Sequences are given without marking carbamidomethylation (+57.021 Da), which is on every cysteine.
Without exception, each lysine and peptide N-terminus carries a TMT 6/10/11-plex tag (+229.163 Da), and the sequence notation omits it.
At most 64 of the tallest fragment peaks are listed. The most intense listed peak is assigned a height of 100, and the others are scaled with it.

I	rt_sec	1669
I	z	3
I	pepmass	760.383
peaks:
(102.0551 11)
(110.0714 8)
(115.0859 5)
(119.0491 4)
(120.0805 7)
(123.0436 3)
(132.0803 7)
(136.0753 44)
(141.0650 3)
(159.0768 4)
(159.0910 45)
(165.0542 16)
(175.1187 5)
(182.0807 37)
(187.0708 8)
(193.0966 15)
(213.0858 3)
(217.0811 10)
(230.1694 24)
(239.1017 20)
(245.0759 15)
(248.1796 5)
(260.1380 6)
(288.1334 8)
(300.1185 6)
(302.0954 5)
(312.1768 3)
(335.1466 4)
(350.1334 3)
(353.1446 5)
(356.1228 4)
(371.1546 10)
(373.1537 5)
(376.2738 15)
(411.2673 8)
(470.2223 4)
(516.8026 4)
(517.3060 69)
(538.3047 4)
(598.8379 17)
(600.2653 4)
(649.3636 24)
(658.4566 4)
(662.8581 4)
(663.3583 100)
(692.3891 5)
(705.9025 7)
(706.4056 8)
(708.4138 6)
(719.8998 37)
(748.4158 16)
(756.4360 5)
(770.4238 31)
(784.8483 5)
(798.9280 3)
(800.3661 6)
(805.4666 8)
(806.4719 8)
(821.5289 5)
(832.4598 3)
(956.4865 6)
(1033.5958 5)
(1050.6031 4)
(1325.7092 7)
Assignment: AKYPDYEITWADEGY
Reliability: confident
Mods: only the fixed ones | Molecular formula: C101[13C]8H153N19[15N]2O32 | Backbone bonds with an ion: 10 of 14 | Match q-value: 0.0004 | Precursor neutral mass: 2278.127 Da
Fragment annotation: 182.08 is y1 | 239.10 is y2 | 658.46 is b2 | 821.53 is b3 | 411.27 is b3 2+ | 1033.60 is b5 | 517.31 is b5 2+ | 598.84 is b6 2+ | 1325.71 is b7 | 663.36 is b7 2+ | 719.90 is b8 2+ | 770.42 is b9 2+ | 956.49 is b12 2+ | 350.13 is y3-H2O | 159.08 is int. AD-CO | 187.07 is int. AD | 213.09 is int. PD | 217.08 is int. DE-CO | 245.08 is int. DE | 260.14 is int. TW-CO | 288.13 is int. TW | 302.10 is int. DEG | 102.06 is imm(E) | 136.08 is imm(Y) | 159.09 is imm(W) | 230.17 is tag ion

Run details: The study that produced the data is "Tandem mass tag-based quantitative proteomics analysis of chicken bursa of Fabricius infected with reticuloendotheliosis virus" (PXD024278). Sample species: Gallus gallus. Sample details: strain: specific-pathogen-free chicken; material: bursa of Fabricius; fraction: 5. The sample was digested using trypsin. Instrument and fragmentation method: Q Exactive Plus, HCD.